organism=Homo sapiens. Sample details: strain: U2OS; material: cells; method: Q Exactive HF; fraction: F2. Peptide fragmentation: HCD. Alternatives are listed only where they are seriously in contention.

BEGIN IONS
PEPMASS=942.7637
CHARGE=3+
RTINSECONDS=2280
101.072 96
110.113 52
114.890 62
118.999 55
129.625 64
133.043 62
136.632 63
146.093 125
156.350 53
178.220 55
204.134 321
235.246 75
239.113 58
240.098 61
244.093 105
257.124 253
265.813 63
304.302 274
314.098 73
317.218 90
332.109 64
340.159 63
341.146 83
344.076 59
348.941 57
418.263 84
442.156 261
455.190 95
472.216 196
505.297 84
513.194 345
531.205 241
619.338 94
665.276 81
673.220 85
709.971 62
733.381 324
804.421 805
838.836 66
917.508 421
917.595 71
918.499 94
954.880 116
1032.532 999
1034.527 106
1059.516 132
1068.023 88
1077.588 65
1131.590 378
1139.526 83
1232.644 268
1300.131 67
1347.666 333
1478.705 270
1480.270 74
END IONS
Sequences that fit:
1. [+42.0106]-EARTESDQAC[+57.0215]GTMDTVDIANNSTLGK	90%
Modifications: acetylation on the N-terminus and carbamidomethylation on C10
Mass error: +8.8 ppm
Share of listed intensity explained: 56%
From protein: Nuclear body protein SP140 (SP140, Q13342)
Protein positions: 469-494
Measured neutral mass: 2825.269 Da
Peak labels: 101.07 imm Q, 133.04 imm C(cam), 204.13 y2, 244.09 DQ internal, 314.10 ESD-H2O internal, 317.22 y3, 332.11 ESD internal, 418.26 y4, 505.30 y5, 619.34 y6, 733.38 y7, 804.42 y8, 917.51 y9, 1032.53 y10, 1131.59 y11, 1232.64 y12, 1347.67 y13, 1478.71 y14